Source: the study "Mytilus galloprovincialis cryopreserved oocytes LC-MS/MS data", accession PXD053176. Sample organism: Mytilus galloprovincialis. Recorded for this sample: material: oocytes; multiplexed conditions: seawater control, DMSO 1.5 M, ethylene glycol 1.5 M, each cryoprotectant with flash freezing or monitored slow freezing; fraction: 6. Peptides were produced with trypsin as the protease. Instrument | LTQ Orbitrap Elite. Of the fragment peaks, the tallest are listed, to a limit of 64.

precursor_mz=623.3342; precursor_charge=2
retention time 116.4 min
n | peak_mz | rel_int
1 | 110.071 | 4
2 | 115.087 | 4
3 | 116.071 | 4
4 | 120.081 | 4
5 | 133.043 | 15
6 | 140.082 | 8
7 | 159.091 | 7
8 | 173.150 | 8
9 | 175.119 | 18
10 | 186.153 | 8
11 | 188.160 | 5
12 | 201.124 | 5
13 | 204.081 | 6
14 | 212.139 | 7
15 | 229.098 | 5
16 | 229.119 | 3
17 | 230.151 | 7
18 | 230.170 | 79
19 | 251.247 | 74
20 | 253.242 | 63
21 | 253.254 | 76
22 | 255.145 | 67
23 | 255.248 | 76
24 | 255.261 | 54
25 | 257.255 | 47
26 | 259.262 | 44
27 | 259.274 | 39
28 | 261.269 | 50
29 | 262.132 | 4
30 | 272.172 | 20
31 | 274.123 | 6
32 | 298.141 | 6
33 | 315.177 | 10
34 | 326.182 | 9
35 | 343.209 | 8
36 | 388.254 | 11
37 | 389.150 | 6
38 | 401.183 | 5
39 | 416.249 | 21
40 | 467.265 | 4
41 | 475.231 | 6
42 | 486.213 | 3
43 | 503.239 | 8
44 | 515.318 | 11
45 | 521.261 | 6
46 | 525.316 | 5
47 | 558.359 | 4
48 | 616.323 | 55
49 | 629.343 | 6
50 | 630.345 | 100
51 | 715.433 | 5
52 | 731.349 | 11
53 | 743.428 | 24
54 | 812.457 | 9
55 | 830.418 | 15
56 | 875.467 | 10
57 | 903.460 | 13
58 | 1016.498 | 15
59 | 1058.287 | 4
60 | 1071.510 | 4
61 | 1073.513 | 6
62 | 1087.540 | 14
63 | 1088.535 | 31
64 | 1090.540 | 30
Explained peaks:
- 133.043: imm. C(cam)
- 159.091: imm. W
- 175.119: y1
- 230.170: tag ion
- 255.145: y2-NH3
- 272.172: y2
- 326.182: y3-NH3
- 343.209: y3
- 388.254: a1
- 389.150: internal DIC(+57.02)
- 416.249: b1
- 486.213: y4-NH3
- 503.239: y4
- 515.318: b2
- 616.323: y5
- 630.345: b3
- 715.433: a4
- 731.349: y6
- 743.428: b4
- 830.418: y7
- 875.467: a5
- 903.460: b5
Suggested sequence: (+229.16)-WVDIC(+57.02)APR, probability 99%
Monoisotopic mass: 1244.6539 Da
Mass error: -0.0 ppm
Intensity explained: 40%
Bonds covered: 7 of 7
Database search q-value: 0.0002
Protein's organism: Mytilus galloprovincialis
Order not shown by the fragments: none